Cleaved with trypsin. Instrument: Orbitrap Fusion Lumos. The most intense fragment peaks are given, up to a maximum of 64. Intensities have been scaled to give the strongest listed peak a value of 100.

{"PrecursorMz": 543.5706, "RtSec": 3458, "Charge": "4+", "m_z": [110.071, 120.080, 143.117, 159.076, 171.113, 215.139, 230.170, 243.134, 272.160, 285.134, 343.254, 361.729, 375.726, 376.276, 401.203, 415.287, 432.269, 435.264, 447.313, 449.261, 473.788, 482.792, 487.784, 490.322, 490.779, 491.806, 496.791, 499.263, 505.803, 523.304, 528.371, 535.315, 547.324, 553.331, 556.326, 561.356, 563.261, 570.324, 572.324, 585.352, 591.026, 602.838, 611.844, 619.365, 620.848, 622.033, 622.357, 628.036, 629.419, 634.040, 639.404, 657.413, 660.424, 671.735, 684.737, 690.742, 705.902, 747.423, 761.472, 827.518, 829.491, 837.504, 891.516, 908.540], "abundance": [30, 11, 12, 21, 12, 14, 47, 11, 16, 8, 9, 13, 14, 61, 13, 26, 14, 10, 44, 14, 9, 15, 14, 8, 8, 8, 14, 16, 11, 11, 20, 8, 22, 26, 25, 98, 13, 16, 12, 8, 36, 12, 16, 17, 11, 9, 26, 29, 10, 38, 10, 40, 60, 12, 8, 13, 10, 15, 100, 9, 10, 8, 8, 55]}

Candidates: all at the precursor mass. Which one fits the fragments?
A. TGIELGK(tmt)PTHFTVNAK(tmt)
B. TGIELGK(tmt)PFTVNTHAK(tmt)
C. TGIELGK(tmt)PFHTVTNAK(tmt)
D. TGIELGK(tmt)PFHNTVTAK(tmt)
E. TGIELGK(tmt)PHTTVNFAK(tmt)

TGIELGK(tmt)PTHFTVNAK(tmt) (A).

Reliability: 0.99
Fragment annotation: 761.47 = y5+, 561.36 = y3+, 376.28 = y1+, 660.42 = y4+, 908.54 = y6+, 230.17 = cleaved tag, 447.31 = y2+, 657.41 = int(ELGK(tmt)), 634.04 = y13+++, 591.03 = y12+++, 110.07 = imm. H, 415.29 = int(GK(tmt)), 553.33 = y11+++, 622.36 = y9++, 159.08 = b2+, 528.37 = int(LGK(tmt)), 272.16 = b3+, 747.42 = b12-H2O++, 215.14 = int(IE-CO), 401.20 = b4+, 690.74 = y15+++, 671.74 = y14+++, 143.12 = int(GI-CO), 171.11 = int(GI), 523.30 = y7++, 243.13 = int(IE), 120.08 = imm. F, 705.90 = b11++, 829.49 = y11++, 285.13 = int(HF), 891.52 = y6-NH3+